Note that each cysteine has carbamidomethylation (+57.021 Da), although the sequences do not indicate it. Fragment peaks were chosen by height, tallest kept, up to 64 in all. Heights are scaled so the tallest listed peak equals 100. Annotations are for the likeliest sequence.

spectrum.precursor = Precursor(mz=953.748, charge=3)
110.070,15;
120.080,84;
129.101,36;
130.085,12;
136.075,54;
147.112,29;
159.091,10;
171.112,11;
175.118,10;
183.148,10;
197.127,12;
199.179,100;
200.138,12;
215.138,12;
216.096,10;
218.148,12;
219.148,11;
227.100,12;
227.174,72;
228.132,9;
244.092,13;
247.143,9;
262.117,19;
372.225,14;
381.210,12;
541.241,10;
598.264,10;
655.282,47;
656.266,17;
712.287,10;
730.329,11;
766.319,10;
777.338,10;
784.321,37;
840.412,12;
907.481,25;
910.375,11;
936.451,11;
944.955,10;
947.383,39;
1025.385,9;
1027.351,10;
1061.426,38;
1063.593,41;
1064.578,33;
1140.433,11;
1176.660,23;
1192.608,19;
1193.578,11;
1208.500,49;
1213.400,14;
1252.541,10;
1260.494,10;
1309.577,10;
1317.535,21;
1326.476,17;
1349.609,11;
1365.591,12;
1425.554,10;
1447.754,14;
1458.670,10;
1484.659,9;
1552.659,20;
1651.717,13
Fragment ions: y1 +K = 147.112; y2 +A = 218.148; y3 +Y = 381.210; y4 +C = 541.241; y5 +G = 598.264; y6 +G = 655.282; y7 +E = 784.321; y8 +Y = 947.383; y9 +N = 1061.426; y10 +F = 1208.500; y22++ = 1260.494; b2 +LL = 227.174; b14 = 1552.659; b15 +V = 1651.717; y1-H2O = 129.101; y1-NH3 = 130.085; y2-H2O = 200.138; y7-H2O = 766.319; a2 = 199.179; internal IG = 171.112; internal VF-CO = 219.148; internal EGG = 244.092; internal VF = 247.143; internal FN = 262.117; H immonium = 110.070; F immonium = 120.080; Y immonium = 136.075; W immonium = 159.091
Top candidate: LLIGDDEHGWDN(+0.98)EGVFNYEGGCYAK
Est. probability: 45%
Other candidates: LLIGDDEHGWDNEGVFNYEGGCYAK at M+1 [5%]

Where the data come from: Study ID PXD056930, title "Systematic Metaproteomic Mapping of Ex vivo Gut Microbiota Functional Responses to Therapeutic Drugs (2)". Sample details: organism: human gut metagenome; material: feces (ex vivo cultured gut microbiota). The proteins had been digested by trypsin. Note that the data were acquired on Orbitrap Exploris 480 with HCD fragmentation.